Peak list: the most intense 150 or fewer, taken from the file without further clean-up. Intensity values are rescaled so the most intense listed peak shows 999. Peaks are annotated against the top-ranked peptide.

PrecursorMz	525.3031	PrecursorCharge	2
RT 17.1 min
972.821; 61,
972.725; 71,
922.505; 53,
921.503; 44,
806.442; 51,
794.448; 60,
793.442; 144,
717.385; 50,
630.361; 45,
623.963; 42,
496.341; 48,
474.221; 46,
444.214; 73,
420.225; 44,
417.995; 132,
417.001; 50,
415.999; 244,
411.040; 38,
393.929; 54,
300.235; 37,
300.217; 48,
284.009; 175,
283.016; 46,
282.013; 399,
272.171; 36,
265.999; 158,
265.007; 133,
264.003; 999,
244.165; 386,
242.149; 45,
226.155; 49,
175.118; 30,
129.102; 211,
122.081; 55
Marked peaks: 244.165: y2; 793.442: y7; 921.503: y8; 420.225: b3; 806.442: b7; 129.102: y1-18; 226.155: y2-18; 794.448: y7 M+1
Top candidate: KQYVSSIPK
Probability: 99%
Runners-up: nothing close
Modified residues: none
Molecular formula: C48H80N12O14
Calculated monoisotopic mass: 1048.5917 Da
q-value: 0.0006
Protein: EF-hand domain-containing protein (SS50377_14016, V6LP63)
Location: 867-875
Observed mass: 1048.592 Da
Order taken from the database: V4-I7, P8-K9

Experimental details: Material from Spironucleus salmonicida was analysed. The study looks at the endocytic system of Giardia lamblia and related metamonads, including clathrin heavy chain (CHC) and light chain across lineages. For Spironucleus salmonicida, HA-tagged CHC interactors were identified by native (non-cross-linked) co-immunoprecipitation, with co-IPs from non-transgenic wild-type parasites as controls. Experimental condition: extract: native anti-HA co-immunoprecipitation eluate. The digesting enzyme was trypsin. The peptides were measured on Orbitrap Fusion Lumos.